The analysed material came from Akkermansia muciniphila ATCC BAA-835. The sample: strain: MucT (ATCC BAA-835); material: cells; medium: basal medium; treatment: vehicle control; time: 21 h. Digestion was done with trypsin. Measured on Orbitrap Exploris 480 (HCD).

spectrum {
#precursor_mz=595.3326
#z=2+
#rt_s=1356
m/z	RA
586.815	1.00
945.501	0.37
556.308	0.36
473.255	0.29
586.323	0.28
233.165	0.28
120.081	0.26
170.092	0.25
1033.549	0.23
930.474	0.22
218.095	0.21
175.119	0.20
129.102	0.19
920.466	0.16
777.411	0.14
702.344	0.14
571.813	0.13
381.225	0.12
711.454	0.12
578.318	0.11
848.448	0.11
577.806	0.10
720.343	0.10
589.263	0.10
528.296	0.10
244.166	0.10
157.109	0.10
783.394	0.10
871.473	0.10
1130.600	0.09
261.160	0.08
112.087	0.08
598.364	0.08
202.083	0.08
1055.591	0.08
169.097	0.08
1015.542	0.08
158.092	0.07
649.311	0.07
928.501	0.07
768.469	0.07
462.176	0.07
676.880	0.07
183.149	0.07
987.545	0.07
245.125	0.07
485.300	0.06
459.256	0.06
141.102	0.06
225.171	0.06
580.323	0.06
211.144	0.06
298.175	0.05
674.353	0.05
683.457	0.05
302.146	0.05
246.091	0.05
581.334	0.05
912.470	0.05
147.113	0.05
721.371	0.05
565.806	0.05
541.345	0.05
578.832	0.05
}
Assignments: y1 +R at 175.119, y7 at 649.311, y8 +A at 720.343, y10 +SL at 920.466, y11 +L at 1033.549, b5 at 541.345, b6 +G at 598.364, b7 +I at 711.454, b8 +G at 768.469, b9 +C at 871.473, b10 +G at 928.501, b11 +S at 1015.542, y1-H2O at 157.109, y1-NH3 at 158.092, y2-NH3 at 245.125, y3-NH3 at 302.146, y5-NH3 at 462.176, y8-H2O at 702.344, b6-NH3 at 581.334, a7 at 683.457, a11 at 987.545, prec-H2O^2+ at 586.323, prec-NH3^2+ at 586.815, R-NH3 immonium at 112.087
Best hit: RLSLAGIGCGSR - probable, 90%
Mods: none
Calculated mass: 1188.6397 Da
Intensity explained: 41%
Cleavages seen: 10 of 11
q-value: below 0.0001
Neutral mass: 1188.651 Da
Residues the ladder does not order: S3-L4